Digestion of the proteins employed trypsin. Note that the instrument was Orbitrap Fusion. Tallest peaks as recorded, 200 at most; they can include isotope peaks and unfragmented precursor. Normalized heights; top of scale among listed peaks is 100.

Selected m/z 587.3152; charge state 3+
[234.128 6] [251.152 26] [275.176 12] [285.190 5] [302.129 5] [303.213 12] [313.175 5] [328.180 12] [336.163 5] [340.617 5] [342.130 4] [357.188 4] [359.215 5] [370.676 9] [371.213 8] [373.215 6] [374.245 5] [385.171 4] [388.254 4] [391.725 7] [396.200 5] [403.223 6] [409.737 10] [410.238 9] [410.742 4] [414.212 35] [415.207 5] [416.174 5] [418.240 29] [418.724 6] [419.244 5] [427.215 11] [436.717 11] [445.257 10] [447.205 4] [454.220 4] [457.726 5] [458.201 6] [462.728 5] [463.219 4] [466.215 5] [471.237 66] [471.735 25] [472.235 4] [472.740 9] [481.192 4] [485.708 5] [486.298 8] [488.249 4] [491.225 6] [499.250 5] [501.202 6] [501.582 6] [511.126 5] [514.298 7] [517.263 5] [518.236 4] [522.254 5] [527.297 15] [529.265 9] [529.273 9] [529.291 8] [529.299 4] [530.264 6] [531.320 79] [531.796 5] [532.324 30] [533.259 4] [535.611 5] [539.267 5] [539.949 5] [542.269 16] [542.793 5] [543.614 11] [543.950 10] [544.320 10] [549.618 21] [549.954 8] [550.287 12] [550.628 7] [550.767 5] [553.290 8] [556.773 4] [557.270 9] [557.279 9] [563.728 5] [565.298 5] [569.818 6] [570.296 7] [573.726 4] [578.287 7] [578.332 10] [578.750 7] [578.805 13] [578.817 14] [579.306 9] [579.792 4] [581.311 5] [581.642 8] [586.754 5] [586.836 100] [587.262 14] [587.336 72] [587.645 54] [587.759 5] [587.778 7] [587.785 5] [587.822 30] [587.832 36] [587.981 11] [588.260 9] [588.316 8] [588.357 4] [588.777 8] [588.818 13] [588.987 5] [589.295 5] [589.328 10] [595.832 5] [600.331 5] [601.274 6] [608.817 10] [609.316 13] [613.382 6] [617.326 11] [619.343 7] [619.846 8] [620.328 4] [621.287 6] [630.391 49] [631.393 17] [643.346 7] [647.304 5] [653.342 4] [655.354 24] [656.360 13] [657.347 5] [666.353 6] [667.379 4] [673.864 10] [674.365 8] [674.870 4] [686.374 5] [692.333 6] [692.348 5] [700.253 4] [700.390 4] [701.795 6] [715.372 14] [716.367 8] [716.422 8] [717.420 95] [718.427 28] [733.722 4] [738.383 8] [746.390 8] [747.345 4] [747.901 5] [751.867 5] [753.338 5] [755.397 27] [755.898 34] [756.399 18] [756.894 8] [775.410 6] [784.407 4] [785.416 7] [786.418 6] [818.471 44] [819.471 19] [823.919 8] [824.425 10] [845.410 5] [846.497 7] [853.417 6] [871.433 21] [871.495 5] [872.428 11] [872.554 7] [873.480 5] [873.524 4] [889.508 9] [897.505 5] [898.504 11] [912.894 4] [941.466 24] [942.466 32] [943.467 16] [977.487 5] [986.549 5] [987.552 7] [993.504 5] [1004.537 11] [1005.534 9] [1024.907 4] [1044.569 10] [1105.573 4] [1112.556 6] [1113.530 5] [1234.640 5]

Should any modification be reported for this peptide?
Nope.

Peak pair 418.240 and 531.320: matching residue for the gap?
Here the gap is 113.080, a match for leucine or isoleucine (L/I) with its residue mass of 113.084.

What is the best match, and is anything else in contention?
1. LHYIQTDATSVLDRK: 99%

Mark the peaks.
251.152 → b2+
303.213 → y2+
328.180 → b5++
359.215 → y6++
396.200 → b3-H2O+
409.737 → y7++
410.238 → y7++ isotope
410.742 → y7++ 2nd isotope
414.212 → b3+
416.174 → internal QTDA
418.240 → y3+
419.244 → y3+ isotope
427.215 → b7-H2O++
445.257 → y8++
462.728 → b8-H2O++
463.219 → b8-NH3++
514.298 → y4-NH3+
522.254 → b9++
527.297 → b4+
531.320 → y4+
532.324 → y4+ isotope
542.269 → internal HYIQ
549.618 → y14+++
549.954 → y14+++ isotope
550.287 → y14+++ 2nd isotope
553.290 → y10++
556.773 → b10-H2O++
557.270 → b10-NH3++
581.311 → parent-H2O+++
581.642 → parent-NH3+++
608.817 → y11-NH3++
609.316 → y11-NH3++ isotope
617.326 → y11++
630.391 → y5+
631.393 → y5+ isotope
655.354 → b5+
656.360 → b5+ isotope
673.864 → y12++
674.365 → y12++ isotope
674.870 → y12++ 2nd isotope
700.390 → y6-NH3+
717.420 → y6+
718.427 → y6+ isotope
738.383 → b6-H2O+
746.390 → y13-H2O++
755.397 → y13++
755.898 → y13++ isotope
756.399 → y13++ 2nd isotope
818.471 → y7+
819.471 → y7+ isotope
823.919 → y14++
824.425 → y14++ isotope
853.417 → b7-H2O+
871.433 → b7+
871.495 → y8-H2O+
889.508 → y8+
942.466 → b8+
943.467 → b8+ isotope
1004.537 → y9+
1005.534 → y9+ isotope
1105.573 → y10+
1113.530 → b10-NH3+